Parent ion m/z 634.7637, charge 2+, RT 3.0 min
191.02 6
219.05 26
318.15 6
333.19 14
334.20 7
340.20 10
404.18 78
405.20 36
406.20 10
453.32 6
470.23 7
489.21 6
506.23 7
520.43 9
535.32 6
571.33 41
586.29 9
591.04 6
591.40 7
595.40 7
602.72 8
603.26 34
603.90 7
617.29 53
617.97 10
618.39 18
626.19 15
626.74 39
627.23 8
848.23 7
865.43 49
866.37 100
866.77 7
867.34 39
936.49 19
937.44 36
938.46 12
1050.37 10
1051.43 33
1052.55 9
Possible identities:
- M(ox)ANAPSM(ox)SEGNK	90%
Mods: oxidation on M1 and oxidation on M7 | Chemical formula: C48H81N15O21S2 | Theoretical neutral mass: 1267.5173 Da | Share of listed intensity explained: 30% | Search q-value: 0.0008 | Protein: Uncharacterized protein (AB1Y20_011051, A0AB34IKP1) | Residues: 209-220 | Residues the ladder does not order: M1-A2, P5-E9, G10-K12
Marked peaks: b4+ 404.18 | y8+ 865.43 | parent-NH3++ 626.74 | b2+ 219.05 | y9+ 936.49 | b3+ 333.19 | y10+ 1050.37 | y3+ 318.15 | a2+ 191.02

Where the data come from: The sample comes from Prymnesium parvum. Experimental condition: strain: 12B1; material: lyophilized cell pellet; extract: tryptic peptides (urea/SDS lysate). The peptides result from digestion with trypsin. Acquisition details: instrument Orbitrap Fusion, fragmentation CID. Expect fragment mass errors of up to 0.5 m/z.